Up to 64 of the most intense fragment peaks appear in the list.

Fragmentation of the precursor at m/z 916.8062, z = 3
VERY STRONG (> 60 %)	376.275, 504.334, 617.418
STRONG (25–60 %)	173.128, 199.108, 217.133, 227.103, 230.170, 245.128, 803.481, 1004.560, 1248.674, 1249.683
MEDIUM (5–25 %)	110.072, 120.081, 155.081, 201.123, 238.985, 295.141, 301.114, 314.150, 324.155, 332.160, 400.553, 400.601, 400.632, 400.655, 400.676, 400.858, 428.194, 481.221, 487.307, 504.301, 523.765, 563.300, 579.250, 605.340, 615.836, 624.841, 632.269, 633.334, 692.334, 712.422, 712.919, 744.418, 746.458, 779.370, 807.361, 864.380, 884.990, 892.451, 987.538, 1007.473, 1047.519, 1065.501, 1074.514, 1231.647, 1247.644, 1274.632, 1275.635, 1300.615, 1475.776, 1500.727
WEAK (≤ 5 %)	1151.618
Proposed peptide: VTPSQEHLDGPLPEPFSNGEIQK(+229.16) - 0.99
Molecular formula: C119[13C]4H191N30[15N]O40 | Precursor error: -0.1 ppm | Matched intensity: 78% | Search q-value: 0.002 | Protein match: Na(+)/H(+) exchange regulatory cofactor NHE-RF1 (Nherf1, Q9JJ19) | Position in protein: 241-263 | Neutral mass: 2747.397 Da
Labelled peaks: immonium H = 110.072 | immonium F = 120.081 | int. GP = 155.081 | a2 = 173.128 | int. TP = 199.108 | b2 = 201.123 | int. PF-CO = 217.133 | int. PE = 227.103 | cleaved tag = 230.170 | int. PF = 245.128 | int. NGE = 301.114 | int. PFS-H2O = 314.150 | int. PEP = 324.155 | int. PFS = 332.160 | y1 = 376.275 | y2-NH3 = 487.307 | y2 = 504.334 | int. PSQEH = 579.250 | y9-H2O++ = 615.836 | y3 = 617.418 | y9++ = 624.841 | int. PFSNGE = 632.269 | int. PSQEHL = 692.334 | y4 = 746.458 | b7 = 779.370 | y5 = 803.481 | b8 = 892.451 | y7-NH3 = 987.538 | y7 = 1004.560 | b9 = 1007.473 | y8 = 1151.618 | y9-NH3 = 1231.647 | y9 = 1248.674 | y9 iso1 = 1249.683 | b12 = 1274.632 | b12 iso1 = 1275.635 | b14 = 1500.727

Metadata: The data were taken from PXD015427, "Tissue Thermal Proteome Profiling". In terms of species, the sample is from Rattus norvegicus. Thermal proteome profiling is applied to tissues from animals dosed with the histone deacetylase inhibitor panobinostat, and to whole blood, to map proteome-wide thermal stability and organ-specific target and off-target engagement. Samples heated across a temperature range are multiplexed with TMT10 labels, so each run holds several temperature points. Enzymatic digestion was performed using trypsin. Measured on Q Exactive (HCD).